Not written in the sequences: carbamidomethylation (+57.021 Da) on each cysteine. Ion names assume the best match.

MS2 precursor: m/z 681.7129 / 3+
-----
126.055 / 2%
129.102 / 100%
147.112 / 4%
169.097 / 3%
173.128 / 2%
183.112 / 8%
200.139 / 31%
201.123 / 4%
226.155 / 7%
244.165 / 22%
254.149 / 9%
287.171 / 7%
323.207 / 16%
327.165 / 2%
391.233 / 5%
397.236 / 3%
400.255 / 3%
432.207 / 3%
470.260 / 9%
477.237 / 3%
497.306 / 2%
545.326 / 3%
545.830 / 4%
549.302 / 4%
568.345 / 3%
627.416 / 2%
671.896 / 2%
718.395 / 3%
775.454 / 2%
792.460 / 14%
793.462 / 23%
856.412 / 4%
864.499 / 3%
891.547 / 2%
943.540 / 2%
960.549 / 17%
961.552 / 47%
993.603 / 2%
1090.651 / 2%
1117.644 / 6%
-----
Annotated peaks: 129.102 = y1-H2O, 147.112 = y1, 400.255 = y7 2+, 477.237 = b8 2+, 497.306 = y9 2+, 545.830 = y10 2+, 856.412 = b7, 993.603 = y9, 1090.651 = y10
Proposed sequence: RESKPEEPPPPKKPALDK
How sure: 90%
Alternatives: -
Modified residues: none
Molecular formula: C91H151N25O28
Calculated mass: 2042.1160 Da
Precursor mass error: +0.4 ppm
Cleavages seen: 5 of 17
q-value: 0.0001
Taxon: Homo sapiens
Observed mass: 2042.117 Da
Order not fixed by the main ion series: R1-E7, K12-D17

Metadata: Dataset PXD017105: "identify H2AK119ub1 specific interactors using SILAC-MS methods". Biological source: Homo sapiens. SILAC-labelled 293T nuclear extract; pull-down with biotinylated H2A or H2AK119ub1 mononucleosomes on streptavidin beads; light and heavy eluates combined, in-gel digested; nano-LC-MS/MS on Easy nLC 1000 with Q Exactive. The sample: strain: HEK293T; material: nuclear extract pull-down; extract: mononucleosome pull-down, in-gel digest; bait: H2AK119ub1 mononucleosome and unmodified H2A mononucleosome mixed. Proteins were cut into peptides with trypsin. Fragment spectra were generated by HCD and measured on Q Exactive.